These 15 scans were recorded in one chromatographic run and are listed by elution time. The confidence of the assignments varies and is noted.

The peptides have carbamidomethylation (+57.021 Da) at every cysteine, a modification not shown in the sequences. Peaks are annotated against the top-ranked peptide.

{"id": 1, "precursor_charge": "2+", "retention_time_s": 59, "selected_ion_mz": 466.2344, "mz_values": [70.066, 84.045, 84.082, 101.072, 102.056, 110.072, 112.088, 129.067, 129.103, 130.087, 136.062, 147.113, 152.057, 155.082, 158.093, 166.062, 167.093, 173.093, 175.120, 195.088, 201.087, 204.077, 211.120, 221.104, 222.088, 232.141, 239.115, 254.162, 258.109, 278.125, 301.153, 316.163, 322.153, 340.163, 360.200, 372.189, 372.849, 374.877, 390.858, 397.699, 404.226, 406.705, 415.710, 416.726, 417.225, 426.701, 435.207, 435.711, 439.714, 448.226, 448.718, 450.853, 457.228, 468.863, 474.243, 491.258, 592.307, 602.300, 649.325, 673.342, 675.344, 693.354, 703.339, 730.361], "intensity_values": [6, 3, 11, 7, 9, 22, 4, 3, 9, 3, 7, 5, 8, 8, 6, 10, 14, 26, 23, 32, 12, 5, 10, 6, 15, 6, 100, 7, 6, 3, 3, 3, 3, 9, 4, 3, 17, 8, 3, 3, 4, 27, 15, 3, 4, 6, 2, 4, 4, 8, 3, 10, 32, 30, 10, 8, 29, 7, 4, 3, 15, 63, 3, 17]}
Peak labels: 110.072 imm. H; 112.088 imm. R-NH3; 158.093 y1-NH3; 175.120 y1; 211.120 a2; 221.104 b2-H2O; 239.115 b2; 316.163 y3-NH3; 322.153 b3-H2O; 340.163 b3; 404.226 y4; 406.705 y8-H2O^2+; 415.710 y8^2+; 457.228 precursor-H2O^2+; 491.258 y5; 592.307 y6; 675.344 y7-H2O; 693.354 y7
Best match: THTTSASAR 99%

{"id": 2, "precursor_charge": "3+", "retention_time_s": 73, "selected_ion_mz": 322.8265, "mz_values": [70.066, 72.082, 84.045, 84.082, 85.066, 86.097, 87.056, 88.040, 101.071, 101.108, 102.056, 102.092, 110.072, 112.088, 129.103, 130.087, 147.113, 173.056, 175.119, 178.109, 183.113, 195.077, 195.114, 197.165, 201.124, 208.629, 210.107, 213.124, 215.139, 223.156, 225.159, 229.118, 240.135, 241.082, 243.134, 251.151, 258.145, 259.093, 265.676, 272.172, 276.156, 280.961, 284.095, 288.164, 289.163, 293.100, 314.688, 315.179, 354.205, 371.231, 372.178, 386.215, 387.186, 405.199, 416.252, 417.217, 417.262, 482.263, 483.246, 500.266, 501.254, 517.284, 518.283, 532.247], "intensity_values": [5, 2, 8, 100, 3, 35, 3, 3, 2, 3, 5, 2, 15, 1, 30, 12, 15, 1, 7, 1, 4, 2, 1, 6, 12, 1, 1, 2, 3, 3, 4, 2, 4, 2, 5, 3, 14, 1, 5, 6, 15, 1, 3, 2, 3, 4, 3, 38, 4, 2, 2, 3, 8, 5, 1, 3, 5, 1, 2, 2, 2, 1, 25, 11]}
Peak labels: 84.045 imm. E-H2O; 84.082 imm. K-NH3; 86.097 imm. L/I; 101.108 imm. K; 102.056 imm. E; 110.072 imm. H; 129.103 y1-H2O; 130.087 y1-NH3; 147.113 y1; 223.156 a2; 251.151 b2; 258.145 y2-H2O; 276.156 y2
Best match: HISESHEK 55%; or VM[+15.9949]MAELEK 10%
More than one sequence is compatible with the scan.

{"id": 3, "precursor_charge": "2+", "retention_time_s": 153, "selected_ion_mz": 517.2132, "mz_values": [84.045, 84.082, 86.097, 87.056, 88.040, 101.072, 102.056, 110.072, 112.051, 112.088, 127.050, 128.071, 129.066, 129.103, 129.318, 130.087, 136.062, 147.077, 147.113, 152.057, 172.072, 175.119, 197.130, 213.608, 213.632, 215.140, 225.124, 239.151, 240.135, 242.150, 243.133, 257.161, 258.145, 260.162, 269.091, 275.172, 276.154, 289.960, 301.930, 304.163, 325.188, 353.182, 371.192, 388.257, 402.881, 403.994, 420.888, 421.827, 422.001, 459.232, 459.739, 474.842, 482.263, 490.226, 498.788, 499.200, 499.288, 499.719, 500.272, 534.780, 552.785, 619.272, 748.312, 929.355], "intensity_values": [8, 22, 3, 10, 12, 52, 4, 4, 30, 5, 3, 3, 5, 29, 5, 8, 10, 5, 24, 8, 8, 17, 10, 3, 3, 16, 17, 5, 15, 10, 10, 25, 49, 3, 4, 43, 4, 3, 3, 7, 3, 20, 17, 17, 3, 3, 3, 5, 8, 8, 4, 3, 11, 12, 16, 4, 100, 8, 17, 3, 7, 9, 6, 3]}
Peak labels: 84.045 imm. E-H2O; 87.056 a1; 102.056 imm. E; 112.088 imm. R-NH3; 172.072 b2; 175.119 y1; 269.091 b3-NH3; 304.163 y2; 490.226 y4; 619.272 y5; 748.312 y6
Best match: NGNEEGEER 90%

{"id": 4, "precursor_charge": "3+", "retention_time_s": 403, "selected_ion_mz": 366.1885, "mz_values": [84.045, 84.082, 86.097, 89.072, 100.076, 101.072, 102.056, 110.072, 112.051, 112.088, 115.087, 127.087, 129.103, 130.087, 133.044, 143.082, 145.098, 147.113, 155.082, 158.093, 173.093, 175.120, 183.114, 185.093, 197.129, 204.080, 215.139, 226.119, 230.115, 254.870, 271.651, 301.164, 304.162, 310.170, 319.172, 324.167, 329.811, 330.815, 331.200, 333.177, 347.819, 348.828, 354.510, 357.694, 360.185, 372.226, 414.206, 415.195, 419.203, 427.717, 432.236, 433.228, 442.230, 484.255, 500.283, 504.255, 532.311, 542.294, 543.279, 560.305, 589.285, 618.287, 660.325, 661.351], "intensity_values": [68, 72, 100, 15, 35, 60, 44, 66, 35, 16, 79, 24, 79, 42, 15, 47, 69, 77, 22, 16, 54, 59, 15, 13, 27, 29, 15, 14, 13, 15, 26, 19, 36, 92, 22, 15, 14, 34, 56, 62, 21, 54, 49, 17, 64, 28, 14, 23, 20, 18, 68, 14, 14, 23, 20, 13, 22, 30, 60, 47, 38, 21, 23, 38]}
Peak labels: 84.045 imm. E-H2O; 86.097 imm. L/I; 101.072 imm. Q; 102.056 a1; 110.072 imm. H; 112.088 imm. R-NH3; 158.093 y1-NH3; 175.120 y1; 215.139 a2; 304.162 y2; 324.167 b5-H2O^2+; 333.177 b5^2+; 360.185 precursor-H2O^3+; 414.206 y3-H2O; 415.195 y3-NH3; 419.203 y6-NH3^2+; 427.717 y6^2+; 484.255 y7^2+
Best match: ELREHQER 98%

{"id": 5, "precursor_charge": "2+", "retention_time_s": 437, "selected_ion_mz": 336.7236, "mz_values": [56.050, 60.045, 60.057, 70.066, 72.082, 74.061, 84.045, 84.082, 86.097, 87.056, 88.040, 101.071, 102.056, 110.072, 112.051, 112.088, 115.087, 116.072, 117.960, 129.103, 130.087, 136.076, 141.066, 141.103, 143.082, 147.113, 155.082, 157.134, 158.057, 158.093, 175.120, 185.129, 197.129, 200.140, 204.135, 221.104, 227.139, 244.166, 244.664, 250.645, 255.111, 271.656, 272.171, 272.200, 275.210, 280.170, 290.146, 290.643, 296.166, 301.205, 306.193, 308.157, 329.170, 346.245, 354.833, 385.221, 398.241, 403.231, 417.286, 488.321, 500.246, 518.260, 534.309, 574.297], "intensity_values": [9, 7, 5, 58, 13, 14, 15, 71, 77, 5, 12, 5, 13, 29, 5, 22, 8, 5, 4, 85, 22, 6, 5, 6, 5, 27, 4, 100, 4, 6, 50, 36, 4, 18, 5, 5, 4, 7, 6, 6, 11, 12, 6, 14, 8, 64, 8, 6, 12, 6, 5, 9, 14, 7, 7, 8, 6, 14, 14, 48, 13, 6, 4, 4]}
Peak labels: 84.082 imm. K-NH3; 86.097 imm. L/I; 129.103 y1-H2O; 130.087 y1-NH3; 147.113 y1; 157.134 a2; 185.129 b2; 244.664 y5^2+; 275.210 y2; 301.205 y6^2+; 346.245 y3; 398.241 b5; 417.286 y4; 488.321 y5
Best match: ALAAAKK 99%

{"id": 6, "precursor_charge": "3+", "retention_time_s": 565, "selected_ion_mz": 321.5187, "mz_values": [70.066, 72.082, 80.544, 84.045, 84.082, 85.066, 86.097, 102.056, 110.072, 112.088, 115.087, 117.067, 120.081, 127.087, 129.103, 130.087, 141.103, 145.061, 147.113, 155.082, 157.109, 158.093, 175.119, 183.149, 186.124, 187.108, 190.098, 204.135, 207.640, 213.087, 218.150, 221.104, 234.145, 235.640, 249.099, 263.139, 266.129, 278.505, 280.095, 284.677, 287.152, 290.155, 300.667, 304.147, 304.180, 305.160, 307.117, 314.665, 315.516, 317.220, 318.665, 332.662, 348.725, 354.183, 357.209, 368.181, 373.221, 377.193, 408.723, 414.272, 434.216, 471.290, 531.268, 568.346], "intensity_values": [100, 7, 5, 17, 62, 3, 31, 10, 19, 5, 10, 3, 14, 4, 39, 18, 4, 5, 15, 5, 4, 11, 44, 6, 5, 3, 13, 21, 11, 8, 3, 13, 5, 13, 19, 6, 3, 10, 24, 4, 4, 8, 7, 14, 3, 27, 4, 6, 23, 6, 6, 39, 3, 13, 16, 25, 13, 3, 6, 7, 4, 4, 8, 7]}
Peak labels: 70.066 imm. P; 84.045 imm. E-H2O; 84.082 imm. K-NH3; 86.097 imm. L/I; 102.056 a1; 110.072 imm. H; 129.103 y1-H2O; 130.087 y1-NH3; 147.113 y1; 186.124 y2-H2O; 187.108 y2-NH3; 204.135 y2; 207.640 y4^2+; 249.099 b2-H2O; 278.505 y8^3+; 284.677 y6^2+; 314.665 b6-H2O^2+; 315.516 precursor-H2O^3+; 317.220 y3; 348.725 y7^2+; 377.193 b3-H2O; 408.723 b8^2+; 414.272 y4; 471.290 y5; 531.268 b5-H2O; 568.346 y6
Best match: EHKPGPIGK 99%

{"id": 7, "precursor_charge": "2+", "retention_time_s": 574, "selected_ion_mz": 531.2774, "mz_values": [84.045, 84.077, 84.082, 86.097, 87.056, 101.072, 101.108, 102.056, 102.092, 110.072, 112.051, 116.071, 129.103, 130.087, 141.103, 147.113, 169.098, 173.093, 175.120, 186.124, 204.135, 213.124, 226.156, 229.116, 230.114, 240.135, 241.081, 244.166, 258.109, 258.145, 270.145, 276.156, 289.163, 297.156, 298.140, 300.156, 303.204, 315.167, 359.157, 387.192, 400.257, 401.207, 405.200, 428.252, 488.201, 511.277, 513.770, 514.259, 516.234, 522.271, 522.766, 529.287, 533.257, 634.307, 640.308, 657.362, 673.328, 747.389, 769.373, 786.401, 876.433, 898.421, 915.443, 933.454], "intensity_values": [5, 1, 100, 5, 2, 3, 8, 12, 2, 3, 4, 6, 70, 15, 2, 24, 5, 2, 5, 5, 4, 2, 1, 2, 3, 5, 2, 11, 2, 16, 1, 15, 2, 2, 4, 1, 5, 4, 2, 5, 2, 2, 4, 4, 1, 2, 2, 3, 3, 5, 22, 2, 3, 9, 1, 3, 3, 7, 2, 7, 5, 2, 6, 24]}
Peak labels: 84.045 imm. E-H2O; 84.082 imm. K-NH3; 86.097 imm. L/I; 101.072 imm. Q; 101.108 a1; 102.056 imm. E; 129.103 y1-H2O; 130.087 y1-NH3; 147.113 y1; 169.098 b2-NH3; 186.124 b2; 230.114 internal-TQ; 258.109 internal-QE; 258.145 y2-H2O; 276.156 y2; 297.156 b3-H2O; 298.140 b3-NH3; 300.156 internal-GEL; 315.167 b3; 359.157 internal-TQE; 387.192 y3-H2O; 400.257 a4; 401.207 internal-GELT; 405.200 y3; 428.252 b4; 488.201 internal-TQEE; 516.234 y4-NH3; 522.271 precursor-H2O^2+; 522.766 precursor-NH3^2+; 533.257 y4; 634.307 y5; 657.362 b6; 747.389 y6; 769.373 b7-NH3; 786.401 b7; 876.433 y7; 898.421 b8-NH3; 915.443 b8; 933.454 y8
Best match: KGELTQEEK 99%

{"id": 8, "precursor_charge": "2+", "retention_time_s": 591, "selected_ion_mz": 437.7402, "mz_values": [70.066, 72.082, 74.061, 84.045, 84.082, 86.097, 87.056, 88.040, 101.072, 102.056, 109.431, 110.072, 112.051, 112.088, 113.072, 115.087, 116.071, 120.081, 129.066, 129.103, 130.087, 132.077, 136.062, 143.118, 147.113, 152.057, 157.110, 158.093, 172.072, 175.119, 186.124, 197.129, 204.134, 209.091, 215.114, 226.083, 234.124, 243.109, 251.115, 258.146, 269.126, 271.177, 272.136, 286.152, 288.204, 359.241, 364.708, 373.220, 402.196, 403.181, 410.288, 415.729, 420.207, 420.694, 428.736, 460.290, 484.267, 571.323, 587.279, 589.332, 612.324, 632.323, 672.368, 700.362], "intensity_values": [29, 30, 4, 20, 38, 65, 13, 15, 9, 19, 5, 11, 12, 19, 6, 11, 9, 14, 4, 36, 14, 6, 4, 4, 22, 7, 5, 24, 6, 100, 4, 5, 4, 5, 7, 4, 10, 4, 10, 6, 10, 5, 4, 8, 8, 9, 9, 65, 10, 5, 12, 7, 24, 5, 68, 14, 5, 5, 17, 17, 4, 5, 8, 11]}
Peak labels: 74.061 imm. T; 84.045 imm. E-H2O; 86.097 imm. L/I; 102.056 a1; 112.088 imm. R-NH3; 157.110 y1-H2O; 158.093 y1-NH3; 175.119 y1; 269.126 b2-NH3; 271.177 y2-NH3; 286.152 b2; 288.204 y2; 359.241 y3; 364.708 y6-NH3^2+; 373.220 y6^2+; 428.736 precursor-H2O^2+; 460.290 y4; 571.323 y5-H2O; 587.279 b5; 589.332 y5; 672.368 a6; 700.362 b6
Best match: ERETAIR 99%

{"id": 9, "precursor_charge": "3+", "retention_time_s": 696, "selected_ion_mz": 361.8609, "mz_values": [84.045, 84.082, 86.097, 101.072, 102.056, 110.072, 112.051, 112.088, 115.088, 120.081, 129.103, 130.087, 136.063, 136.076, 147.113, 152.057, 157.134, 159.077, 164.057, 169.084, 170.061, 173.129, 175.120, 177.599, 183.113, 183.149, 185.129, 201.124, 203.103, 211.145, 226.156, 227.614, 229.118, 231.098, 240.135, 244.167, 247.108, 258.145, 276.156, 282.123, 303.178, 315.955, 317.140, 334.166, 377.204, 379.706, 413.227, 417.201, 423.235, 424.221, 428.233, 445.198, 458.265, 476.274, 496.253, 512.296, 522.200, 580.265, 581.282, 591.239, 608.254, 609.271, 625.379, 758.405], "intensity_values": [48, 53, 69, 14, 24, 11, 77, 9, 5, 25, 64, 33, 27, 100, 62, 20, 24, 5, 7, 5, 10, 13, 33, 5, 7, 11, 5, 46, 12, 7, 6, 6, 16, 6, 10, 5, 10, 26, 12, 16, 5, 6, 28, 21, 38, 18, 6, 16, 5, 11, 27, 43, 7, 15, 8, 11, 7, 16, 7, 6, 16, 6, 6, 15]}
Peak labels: 84.045 imm. E-H2O; 84.082 imm. K-NH3; 101.072 imm. Q; 102.056 imm. E; 129.103 y1-H2O; 130.087 y1-NH3; 147.113 y1; 201.124 a2; 229.118 b2; 258.145 y2-NH3; 379.706 y6^2+; 428.233 y7^2+; 758.405 y6
Best match: VEPPKEEQK 90%

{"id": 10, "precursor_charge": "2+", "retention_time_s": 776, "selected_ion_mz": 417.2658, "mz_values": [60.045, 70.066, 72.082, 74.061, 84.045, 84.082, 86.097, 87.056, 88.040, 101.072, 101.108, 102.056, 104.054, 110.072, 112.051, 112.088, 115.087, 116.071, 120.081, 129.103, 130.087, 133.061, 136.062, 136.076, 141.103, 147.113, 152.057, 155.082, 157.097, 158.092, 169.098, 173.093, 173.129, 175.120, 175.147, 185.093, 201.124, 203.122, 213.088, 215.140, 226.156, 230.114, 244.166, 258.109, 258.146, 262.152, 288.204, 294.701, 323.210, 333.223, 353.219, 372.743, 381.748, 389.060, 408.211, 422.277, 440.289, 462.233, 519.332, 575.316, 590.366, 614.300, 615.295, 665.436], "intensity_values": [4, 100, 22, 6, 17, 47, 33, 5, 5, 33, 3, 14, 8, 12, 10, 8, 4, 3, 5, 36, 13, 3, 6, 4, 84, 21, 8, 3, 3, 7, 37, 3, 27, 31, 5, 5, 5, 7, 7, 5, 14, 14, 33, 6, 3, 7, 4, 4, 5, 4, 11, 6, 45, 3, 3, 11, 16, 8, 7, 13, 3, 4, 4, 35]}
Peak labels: 70.066 imm. P; 72.082 imm. V; 84.082 imm. K-NH3; 101.108 imm. K; 129.103 y1-H2O; 130.087 y1-NH3; 141.103 a2; 147.113 y1; 169.098 b2; 226.156 y2-H2O; 244.166 y2; 323.210 internal-PPK; 333.223 y6^2+; 381.748 y7^2+; 422.277 y4-H2O; 440.289 y4; 519.332 internal-PPKPV; 590.366 b6; 665.436 y6
Best match: APPKPVPK 98%

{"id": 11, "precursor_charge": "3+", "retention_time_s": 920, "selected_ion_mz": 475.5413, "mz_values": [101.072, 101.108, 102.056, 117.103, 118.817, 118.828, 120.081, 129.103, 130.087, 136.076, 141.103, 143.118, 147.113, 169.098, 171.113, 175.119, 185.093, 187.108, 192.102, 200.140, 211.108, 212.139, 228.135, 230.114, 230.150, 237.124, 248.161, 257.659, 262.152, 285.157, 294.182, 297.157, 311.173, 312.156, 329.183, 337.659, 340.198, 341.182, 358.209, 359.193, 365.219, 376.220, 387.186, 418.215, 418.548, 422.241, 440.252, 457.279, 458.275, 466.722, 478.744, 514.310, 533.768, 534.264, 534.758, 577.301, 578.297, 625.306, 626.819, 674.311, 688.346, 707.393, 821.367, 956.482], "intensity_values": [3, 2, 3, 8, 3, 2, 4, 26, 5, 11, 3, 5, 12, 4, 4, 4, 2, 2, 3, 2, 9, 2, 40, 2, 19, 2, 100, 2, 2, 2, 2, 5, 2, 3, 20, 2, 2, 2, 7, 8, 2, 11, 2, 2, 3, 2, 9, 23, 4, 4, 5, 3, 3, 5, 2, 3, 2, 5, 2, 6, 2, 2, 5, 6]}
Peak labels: 102.056 imm. E; 136.076 imm. Y; 175.119 y1; 237.124 a2; 262.152 y2; 625.306 y5
Best match: YTEYNEPHESR 60%; or PAEDMEEEQAFK isolated at M+1 5%
More than one sequence is compatible with the scan.

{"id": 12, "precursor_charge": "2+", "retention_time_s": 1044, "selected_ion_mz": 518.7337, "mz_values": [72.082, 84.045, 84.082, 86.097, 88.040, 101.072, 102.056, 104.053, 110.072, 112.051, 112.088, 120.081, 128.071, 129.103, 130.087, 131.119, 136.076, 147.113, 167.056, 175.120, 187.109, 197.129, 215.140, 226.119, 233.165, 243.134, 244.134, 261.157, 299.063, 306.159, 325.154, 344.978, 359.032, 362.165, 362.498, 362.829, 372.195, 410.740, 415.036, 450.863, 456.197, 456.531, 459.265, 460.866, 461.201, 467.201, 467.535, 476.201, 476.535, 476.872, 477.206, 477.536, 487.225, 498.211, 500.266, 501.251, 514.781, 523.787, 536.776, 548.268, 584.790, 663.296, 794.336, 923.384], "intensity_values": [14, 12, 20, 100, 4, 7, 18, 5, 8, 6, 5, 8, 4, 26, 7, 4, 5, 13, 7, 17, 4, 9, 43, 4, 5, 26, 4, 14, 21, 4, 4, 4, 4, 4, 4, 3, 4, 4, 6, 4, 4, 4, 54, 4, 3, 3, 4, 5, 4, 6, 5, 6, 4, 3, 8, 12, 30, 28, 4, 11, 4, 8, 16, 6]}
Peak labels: 84.045 imm. E-H2O; 84.082 imm. K-NH3; 86.097 imm. L/I; 88.040 imm. D; 102.056 imm. E; 104.053 imm. M; 129.103 y1-H2O; 130.087 y1-NH3; 147.113 y1; 215.140 a2; 243.134 b2; 261.157 y2; 548.268 y5; 663.296 y6; 794.336 y7; 923.384 y8
Best match: IEMDGTENK 99%

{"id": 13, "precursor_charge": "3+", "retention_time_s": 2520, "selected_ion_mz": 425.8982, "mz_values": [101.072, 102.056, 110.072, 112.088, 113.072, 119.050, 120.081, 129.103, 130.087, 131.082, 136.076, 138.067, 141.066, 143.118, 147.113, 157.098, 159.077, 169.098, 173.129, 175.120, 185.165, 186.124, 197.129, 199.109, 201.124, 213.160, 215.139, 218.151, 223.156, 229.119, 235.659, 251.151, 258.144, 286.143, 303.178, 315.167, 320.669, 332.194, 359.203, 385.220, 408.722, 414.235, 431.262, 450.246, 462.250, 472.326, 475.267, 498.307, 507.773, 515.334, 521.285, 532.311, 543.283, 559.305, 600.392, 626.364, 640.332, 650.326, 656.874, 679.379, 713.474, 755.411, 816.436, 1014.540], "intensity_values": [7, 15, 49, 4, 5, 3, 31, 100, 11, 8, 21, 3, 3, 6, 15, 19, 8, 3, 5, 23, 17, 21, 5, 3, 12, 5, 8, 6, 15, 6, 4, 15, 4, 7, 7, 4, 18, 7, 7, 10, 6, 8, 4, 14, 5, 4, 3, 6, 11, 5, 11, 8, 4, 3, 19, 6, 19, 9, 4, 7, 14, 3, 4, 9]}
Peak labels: 101.072 imm. Q; 102.056 imm. E; 112.088 imm. R-NH3; 120.081 imm. F; 175.120 y1; 303.178 y2; 385.220 b3; 450.246 y3; 498.307 b4; 521.285 y4; 626.364 b5; 650.326 y5; 755.411 b6
Best match: LRDLQEAFQR 99%

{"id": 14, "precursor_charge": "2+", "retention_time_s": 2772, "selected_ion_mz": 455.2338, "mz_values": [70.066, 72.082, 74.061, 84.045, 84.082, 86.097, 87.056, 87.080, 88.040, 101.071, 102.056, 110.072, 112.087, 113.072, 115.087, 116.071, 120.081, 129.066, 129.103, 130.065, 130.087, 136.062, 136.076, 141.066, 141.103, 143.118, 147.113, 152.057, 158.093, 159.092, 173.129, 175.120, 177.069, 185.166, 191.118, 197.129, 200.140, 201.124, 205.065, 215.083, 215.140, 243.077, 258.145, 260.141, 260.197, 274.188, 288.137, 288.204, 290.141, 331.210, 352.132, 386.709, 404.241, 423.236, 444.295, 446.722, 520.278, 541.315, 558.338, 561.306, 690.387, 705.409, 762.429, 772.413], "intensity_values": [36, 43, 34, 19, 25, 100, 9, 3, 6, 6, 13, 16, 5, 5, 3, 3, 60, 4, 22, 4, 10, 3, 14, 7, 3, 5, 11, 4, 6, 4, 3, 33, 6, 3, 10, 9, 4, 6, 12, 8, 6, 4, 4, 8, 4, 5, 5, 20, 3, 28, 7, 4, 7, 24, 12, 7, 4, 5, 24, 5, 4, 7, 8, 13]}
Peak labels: 72.082 imm. V; 86.097 imm. L/I; 87.056 imm. N; 112.087 imm. R-NH3; 120.081 imm. F; 141.066 b2-CH4SO; 158.093 y1-NH3; 175.120 y1; 177.069 a2; 205.065 b2; 274.188 y2; 288.137 b3-CH4SO; 331.210 y3; 352.132 b3; 423.236 precursor-CH4SO^2+; 444.295 y4; 446.722 precursor-NH3^2+; 541.315 y5-NH3; 558.338 y5; 705.409 y6; 762.429 y7
Best match: M[+15.9949]GFNIGVR 99%

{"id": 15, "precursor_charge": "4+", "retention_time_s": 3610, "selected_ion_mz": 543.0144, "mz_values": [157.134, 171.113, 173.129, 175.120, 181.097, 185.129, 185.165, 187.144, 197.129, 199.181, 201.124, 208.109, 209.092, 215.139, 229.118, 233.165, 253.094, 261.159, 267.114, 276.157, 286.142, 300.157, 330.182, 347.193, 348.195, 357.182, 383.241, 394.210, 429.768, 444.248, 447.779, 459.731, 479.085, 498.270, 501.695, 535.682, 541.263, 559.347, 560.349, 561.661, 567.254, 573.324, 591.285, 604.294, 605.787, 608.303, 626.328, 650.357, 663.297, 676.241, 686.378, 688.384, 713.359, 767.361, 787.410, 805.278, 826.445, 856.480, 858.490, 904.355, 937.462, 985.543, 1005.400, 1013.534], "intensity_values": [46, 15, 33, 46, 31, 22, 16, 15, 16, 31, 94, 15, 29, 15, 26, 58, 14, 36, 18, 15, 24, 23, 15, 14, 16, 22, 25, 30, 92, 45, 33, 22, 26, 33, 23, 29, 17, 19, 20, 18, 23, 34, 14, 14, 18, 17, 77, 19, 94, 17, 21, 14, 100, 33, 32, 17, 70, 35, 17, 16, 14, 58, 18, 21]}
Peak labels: 208.109 b2-H2O; 209.092 b2-NH3; 357.182 y6^2+; 383.241 y3; 394.210 b7-H2O^2+; 459.731 b8-H2O^2+; 498.270 y4; 541.263 b9-H2O^2+; 605.787 b10-H2O^2+; 626.328 y5; 650.357 b6-H2O; 663.297 b11-H2O^2+; 713.359 y6; 787.410 b7-H2O; 826.445 y7
Best match: QPLTVEHMYEDISQDHVK 90%

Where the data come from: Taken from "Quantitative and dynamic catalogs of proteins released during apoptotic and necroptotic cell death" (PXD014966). Sample origin: Homo sapiens. Sample conditions: treatment: vehicle (DMSO); time: 7 h; method: label-free. Proteolytic enzyme: trypsin. Fragmented by HCD.